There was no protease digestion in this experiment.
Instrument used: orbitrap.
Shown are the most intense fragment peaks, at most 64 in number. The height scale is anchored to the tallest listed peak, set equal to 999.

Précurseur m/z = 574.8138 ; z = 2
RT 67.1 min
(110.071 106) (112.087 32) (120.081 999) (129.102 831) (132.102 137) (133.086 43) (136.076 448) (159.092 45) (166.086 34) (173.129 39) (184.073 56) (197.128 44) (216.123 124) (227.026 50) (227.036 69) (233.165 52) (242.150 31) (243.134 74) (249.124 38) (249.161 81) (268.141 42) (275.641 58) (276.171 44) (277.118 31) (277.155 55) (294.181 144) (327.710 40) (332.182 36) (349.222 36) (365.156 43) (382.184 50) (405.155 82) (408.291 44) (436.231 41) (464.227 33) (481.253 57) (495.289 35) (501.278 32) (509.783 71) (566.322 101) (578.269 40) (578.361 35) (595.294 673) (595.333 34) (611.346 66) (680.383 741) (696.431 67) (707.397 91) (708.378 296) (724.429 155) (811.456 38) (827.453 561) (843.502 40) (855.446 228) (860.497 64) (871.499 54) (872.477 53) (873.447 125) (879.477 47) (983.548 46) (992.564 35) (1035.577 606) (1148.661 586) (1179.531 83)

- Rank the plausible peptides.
  [Gln->pyro-Glu]-QRNVNIFKF [almost certain]

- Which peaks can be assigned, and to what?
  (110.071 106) [?] (112.087 32) [imm. R-NH3] (120.081 999) [imm. F] (129.102 831) [?] (132.102 137) [?] (133.086 43) [?] (136.076 448) [?] (159.092 45) [?] (166.086 34) [y1] (173.129 39) [?] (184.073 56) [?] (197.128 44) [?] (216.123 124) [?] (227.026 50) [?] (227.036 69) [?] (233.165 52) [?] (242.150 31) [?] (243.134 74) [?] (249.124 38) [?] (249.161 81) [?] (268.141 42) [b2] (275.641 58) [?] (276.171 44) [y2-H2O] (277.118 31) [?] (277.155 55) [y2-NH3] (294.181 144) [y2] (327.710 40) [?] (332.182 36) [?] (349.222 36) [?] (365.156 43) [b3-NH3] (382.184 50) [b3] (405.155 82) [?] (408.291 44) [?] (436.231 41) [?] (464.227 33) [b4-NH3] (481.253 57) [b4] (495.289 35) [?] (501.278 32) [?] (509.783 71) [?] (566.322 101) [?] (578.269 40) [b5-NH3] (578.361 35) [?] (595.294 673) [b5] (595.333 34) [?] (611.346 66) [?] (680.383 741) [a6] (696.431 67) [?] (707.397 91) [?] (708.378 296) [b6] (724.429 155) [?] (811.456 38) [?] (827.453 561) [a7] (843.502 40) [?] (855.446 228) [b7] (860.497 64) [?] (871.499 54) [?] (872.477 53) [?] (873.447 125) [?] (879.477 47) [?] (983.548 46) [b8] (992.564 35) [?] (1035.577 606) [?] (1148.661 586) [?] (1179.531 83) [?]

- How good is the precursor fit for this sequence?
  The calculated m/z is 574.8142, so the error is -0.7 ppm.

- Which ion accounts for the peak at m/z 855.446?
  m/z 855.446 is labelled b7, which refers to the first 7 residues (QRNVNIF), charge 1+.

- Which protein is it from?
  L-lactate dehydrogenase A chain (LDHA, P00338), residues 111 to 119.

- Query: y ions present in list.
  y1 and y2.